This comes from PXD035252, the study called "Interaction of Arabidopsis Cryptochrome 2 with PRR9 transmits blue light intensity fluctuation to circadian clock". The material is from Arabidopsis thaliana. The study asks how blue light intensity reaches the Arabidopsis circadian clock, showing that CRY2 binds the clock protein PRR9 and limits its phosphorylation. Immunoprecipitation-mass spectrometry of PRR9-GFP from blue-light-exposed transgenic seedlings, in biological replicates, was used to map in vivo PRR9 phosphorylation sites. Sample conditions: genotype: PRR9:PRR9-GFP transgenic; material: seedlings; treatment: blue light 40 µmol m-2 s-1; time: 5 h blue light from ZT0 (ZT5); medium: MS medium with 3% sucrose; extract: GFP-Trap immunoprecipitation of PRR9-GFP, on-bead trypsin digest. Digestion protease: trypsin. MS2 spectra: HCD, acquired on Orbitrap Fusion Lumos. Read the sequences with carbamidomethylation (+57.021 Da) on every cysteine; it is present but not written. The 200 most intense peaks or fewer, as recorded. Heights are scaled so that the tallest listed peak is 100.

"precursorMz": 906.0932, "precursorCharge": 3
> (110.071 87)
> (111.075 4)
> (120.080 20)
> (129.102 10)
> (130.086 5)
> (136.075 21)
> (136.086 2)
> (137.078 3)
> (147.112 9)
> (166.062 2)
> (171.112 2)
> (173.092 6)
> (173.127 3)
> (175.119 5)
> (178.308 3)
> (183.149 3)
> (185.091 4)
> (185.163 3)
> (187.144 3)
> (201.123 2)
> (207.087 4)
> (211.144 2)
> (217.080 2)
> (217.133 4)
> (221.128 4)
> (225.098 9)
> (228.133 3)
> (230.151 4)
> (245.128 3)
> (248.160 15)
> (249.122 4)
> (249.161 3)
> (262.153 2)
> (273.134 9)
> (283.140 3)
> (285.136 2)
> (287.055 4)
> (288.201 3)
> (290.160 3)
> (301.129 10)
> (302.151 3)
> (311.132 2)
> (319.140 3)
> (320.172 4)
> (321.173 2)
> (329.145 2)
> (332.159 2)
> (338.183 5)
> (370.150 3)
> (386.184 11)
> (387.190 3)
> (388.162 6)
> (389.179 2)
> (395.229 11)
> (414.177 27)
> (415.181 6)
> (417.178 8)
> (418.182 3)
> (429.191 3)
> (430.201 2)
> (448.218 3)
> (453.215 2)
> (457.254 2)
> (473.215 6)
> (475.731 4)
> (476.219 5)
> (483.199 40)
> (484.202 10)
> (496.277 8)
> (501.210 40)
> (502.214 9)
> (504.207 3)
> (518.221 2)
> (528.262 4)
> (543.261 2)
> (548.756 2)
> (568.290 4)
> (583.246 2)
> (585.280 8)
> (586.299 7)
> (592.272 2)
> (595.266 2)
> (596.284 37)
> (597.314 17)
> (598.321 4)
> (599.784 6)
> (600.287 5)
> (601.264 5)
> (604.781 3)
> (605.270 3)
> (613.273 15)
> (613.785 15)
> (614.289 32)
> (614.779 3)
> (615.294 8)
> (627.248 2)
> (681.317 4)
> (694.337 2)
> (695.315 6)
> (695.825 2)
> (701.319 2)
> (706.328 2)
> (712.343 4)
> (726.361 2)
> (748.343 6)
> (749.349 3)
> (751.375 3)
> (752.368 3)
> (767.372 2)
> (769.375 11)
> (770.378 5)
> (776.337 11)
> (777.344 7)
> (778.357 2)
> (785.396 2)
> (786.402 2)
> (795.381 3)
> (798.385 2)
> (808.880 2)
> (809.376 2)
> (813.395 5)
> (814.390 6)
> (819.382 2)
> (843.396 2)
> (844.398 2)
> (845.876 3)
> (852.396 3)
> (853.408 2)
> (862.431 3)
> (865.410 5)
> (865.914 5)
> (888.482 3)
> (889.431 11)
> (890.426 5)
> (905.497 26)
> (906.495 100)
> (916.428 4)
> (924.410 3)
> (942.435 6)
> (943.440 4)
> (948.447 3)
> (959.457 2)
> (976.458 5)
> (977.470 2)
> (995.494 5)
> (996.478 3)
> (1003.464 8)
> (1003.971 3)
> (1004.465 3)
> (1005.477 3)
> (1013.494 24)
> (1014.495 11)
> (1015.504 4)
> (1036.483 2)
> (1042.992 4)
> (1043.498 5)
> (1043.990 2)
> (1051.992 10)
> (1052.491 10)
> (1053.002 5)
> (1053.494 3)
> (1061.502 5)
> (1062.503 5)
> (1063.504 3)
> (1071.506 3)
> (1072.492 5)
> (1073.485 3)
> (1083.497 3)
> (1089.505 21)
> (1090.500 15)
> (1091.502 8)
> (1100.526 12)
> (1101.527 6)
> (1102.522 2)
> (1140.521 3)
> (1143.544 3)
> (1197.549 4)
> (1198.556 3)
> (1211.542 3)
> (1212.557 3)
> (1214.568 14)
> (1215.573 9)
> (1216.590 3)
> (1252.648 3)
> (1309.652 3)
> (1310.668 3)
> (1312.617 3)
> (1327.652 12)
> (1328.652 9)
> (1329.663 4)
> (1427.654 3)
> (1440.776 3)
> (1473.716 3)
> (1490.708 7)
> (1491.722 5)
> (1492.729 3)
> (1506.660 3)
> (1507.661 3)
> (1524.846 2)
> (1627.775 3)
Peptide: [+42.0106]-AYHSIPSSGFHYLNSPFGDTTFTK [99%]
Elemental formula: C126H174N30O38; Monoisotopic mass: 2715.2605 Da; Bonds covered: 20 of 23; Measured neutral mass: 2715.258 Da; Residues the ladder does not order: A1-H3, S8-G9
Ion assignments: y1+ = 147.112, y2+ = 248.160, y3+ = 395.229, y4+ = 496.277, y5+ = 597.314, y6+ = 712.343, y7+ = 769.375, y8+ = 916.428, y9+ = 1013.494, y10+ = 1100.526, y11+ = 1214.568, y12+ = 1327.652, y13+ = 1490.708, y14+ = 1627.775, y14++ = 814.390, y18++ = 1003.464, y19++ = 1051.992, b3+ = 414.177, b4+ = 501.210, b5+ = 614.289, b7+ = 798.385, b9+ = 942.435, b10+ = 1089.505, b11++ = 613.785, b12++ = 695.315, b14++ = 808.880, b15++ = 852.396, y1-H2O+ = 129.102, y1-NH3+ = 130.086, y2-H2O+ = 230.151, y5-H2O++ = 290.160, y6-H2O+ = 694.337, y9-H2O+ = 995.494, y9-NH3+ = 996.478, y10-NH3+ = 1083.497, y11-NH3+ = 1197.549, y12-H2O+ = 1309.652, y19-H2O++ = 1042.992, y21-NH3++ = 1143.544, b4-H2O+ = 483.199, b5-H2O+ = 596.284, b9-H2O+ = 924.410, b10-H2O+ = 1071.506, b11-H2O++ = 604.781, b15-H2O++ = 843.396, a2+ = 249.122, a3+ = 386.184, a4+ = 473.215, a5+ = 586.299, a7+ = 770.378, a10+ = 1061.502, int(SI-CO) = 173.127, int(IP-CO) = 183.149, int(PS) = 185.091, int(SI) = 201.123, int(HS-H2O) = 207.087, int(IP) = 211.144, int(DT) = 217.080, int(PF-CO) = 217.133, int(HS) = 225.098, int(LN) = 228.133, int(PF) = 245.128, int(YH-CO) = 273.134, int(FH) = 285.136, int(YH) = 301.129, int(PFG) = 302.151, int(HSI-H2O) = 320.172, int(PSSG) = 329.145, int(SPF) = 332.159, int(HSI) = 338.183, int(YHS-H2O) = 370.150, int(YHS) = 388.162, int(SPFG) = 389.179, int(PFGD) = 417.178, int(SGFH) = 429.191, int(PFGDT) = 518.221, int(PSSGFH) = 613.273, Imm-H = 110.071, Imm-F = 120.080, Imm-Y = 136.075, Imm-H isotope = 111.075, Imm-Y isotope = 137.078, y2+ isotope = 249.161, a3+ isotope = 387.190, b3+ isotope = 415.181, int(PFGD) isotope = 418.182, b4-H2O+ isotope = 484.202, b4+ isotope = 502.214, y5+ isotope = 598.321, b5+ isotope = 615.294, b14++ isotope = 809.376, b9+ isotope = 943.440, y18++ isotope = 1003.971, y18++ 2nd isotope = 1004.465, y9+ isotope = 1014.495, y9+ 2nd isotope = 1015.504, y19-H2O++ isotope = 1043.498, y19++ isotope = 1052.491, y19++ 2nd isotope = 1053.002, a10+ isotope = 1062.503, a10+ 2nd isotope = 1063.504, b10+ isotope = 1090.500, b10+ 2nd isotope = 1091.502, y10+ isotope = 1101.527, y10+ 2nd isotope = 1102.522, y11-NH3+ isotope = 1198.556, y11+ isotope = 1215.573, y12+ isotope = 1328.652, y12+ 2nd isotope = 1329.663, y13+ isotope = 1491.722, y13+ 2nd isotope = 1492.729